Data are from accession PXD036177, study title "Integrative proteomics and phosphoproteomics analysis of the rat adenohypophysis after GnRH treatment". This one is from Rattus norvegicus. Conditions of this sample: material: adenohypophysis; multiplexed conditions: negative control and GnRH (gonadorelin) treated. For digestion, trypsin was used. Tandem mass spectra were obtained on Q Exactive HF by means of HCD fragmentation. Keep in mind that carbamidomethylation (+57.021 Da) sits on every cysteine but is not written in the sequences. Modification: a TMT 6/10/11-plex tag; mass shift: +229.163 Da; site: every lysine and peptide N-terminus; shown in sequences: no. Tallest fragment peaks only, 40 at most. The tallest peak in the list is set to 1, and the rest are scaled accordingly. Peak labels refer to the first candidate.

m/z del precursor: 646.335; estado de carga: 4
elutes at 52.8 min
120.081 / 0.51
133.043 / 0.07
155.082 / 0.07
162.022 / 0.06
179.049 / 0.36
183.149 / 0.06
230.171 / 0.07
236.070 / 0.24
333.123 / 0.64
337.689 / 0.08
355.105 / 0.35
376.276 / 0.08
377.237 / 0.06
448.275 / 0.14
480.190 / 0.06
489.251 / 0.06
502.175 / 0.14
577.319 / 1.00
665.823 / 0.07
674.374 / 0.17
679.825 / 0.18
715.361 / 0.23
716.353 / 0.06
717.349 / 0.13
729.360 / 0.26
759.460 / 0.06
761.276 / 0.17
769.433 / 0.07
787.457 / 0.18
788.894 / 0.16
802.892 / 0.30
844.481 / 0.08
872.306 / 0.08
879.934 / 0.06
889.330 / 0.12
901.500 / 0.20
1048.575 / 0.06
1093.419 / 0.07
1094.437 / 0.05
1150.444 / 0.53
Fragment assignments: 376.276 [y1], 769.433 [y4], 489.251 [b3], 717.349 [b5], 133.043 [C(cam) immonium], 230.171 [whole tag]
Peptide call: SGDPMILSCLMEHLYTEK, 60%
Measured neutral mass: 2581.311 Da